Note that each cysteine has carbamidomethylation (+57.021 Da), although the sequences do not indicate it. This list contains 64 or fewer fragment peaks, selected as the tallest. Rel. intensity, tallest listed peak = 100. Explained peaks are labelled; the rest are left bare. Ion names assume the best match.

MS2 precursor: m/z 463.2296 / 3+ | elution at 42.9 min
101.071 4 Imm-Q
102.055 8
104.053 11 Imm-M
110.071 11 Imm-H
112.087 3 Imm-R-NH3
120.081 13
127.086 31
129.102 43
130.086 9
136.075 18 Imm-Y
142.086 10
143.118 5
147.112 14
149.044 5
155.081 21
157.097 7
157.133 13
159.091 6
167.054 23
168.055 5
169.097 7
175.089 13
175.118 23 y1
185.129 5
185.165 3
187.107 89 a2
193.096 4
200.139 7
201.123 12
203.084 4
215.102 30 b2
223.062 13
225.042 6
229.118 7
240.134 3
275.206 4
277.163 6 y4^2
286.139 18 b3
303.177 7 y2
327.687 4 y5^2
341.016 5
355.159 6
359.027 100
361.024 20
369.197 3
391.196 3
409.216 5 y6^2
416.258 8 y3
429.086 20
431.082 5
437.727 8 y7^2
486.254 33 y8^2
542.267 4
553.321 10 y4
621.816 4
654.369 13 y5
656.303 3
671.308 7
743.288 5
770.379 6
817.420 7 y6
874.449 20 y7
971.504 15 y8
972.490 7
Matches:
1) DVAMPGYTHLQR - secure
Modifications: none
Theoretical neutral mass: 1386.6714 Da
Error: -3.2 ppm
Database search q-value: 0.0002
Source protein: Argininosuccinate lyase (argH, A0A0K2G7A4)
Position in protein: 160-171
Protein's organism: Nitrospira moscoviensis
Neutral mass: 1386.667 Da
Order not shown by the fragments: D1-V2

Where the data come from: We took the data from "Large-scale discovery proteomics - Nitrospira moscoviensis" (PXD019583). Material from Nitrospira moscoviensis was analysed. Conditions of this sample: run type: fraction series; strain: M-1; genome: NZ_CP011801.1; material: cells; medium: NOB mineral salts medium with nitrite; setting: membrane bioreactor, steady state; extract: soluble protein fraction, high pH reversed-phase fractionated; fraction: high pH fraction 3. Proteins were subjected to digestion with trypsin. Spectra from Q Exactive.